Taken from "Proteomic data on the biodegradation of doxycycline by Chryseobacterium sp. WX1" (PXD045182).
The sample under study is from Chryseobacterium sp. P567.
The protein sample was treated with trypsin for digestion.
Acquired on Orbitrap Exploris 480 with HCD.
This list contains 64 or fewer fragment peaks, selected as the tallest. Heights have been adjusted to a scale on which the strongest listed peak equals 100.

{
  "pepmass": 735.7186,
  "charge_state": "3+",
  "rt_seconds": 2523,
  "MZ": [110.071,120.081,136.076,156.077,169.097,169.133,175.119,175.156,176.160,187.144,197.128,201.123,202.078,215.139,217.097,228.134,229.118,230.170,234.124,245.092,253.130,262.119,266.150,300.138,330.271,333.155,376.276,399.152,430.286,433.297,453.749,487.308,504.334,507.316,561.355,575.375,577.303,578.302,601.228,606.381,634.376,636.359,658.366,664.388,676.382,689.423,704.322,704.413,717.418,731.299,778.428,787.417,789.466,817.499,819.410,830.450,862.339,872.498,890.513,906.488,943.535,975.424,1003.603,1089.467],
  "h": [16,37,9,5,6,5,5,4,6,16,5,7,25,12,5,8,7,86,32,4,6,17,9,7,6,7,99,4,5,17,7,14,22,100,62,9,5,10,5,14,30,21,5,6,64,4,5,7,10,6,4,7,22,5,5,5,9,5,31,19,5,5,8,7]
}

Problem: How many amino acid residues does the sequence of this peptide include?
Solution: A total of 19 residues.

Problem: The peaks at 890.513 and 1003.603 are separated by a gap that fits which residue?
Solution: The spacing comes out at 113.090. That corresponds to leucine or isoleucine (L/I), residue mass 113.084.

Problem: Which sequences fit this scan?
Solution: NFADDPAMIGGLITLDGQK[TMT6plex]
Assignment confidence: confident, 99%
Other contenders: none

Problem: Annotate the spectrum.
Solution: 120.081: Imm-F, 169.097: internal-PA, 187.144: internal-IT-CO, 197.128: internal-IT-H2O, 201.123: internal-LD-CO, 215.139: internal-IT, 228.134: internal-IGG, 229.118: internal-LD, 230.170: whole tag, 234.124: a2, 245.092: b2-NH3, 262.119: b2, 300.138: internal-PAM, 333.155: b3, 376.276: y1, 399.152: internal-ADDP, 487.308: y2-NH3, 504.334: y2, 561.355: y3, 658.366: y4-H2O, 676.382: y4, 731.299: b7, 789.466: y5, 862.339: b8, 872.498: y6-H2O, 890.513: y6, 975.424: b9, 1003.603: y7, 1089.467: b11

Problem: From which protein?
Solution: Acetyl-coenzyme A carboxylase carboxyl transferase subunit alpha (accA, A0A411DHZ3, Chryseobacterium indologenes), residues 91 to 109.

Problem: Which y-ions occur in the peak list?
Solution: y1, y2, y3, y4, y5, y6 and y7.

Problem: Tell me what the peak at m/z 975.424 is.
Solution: The ion at m/z 975.424 is b9, corresponding to the first 9 residues (NFADDPAMI), charge 1+.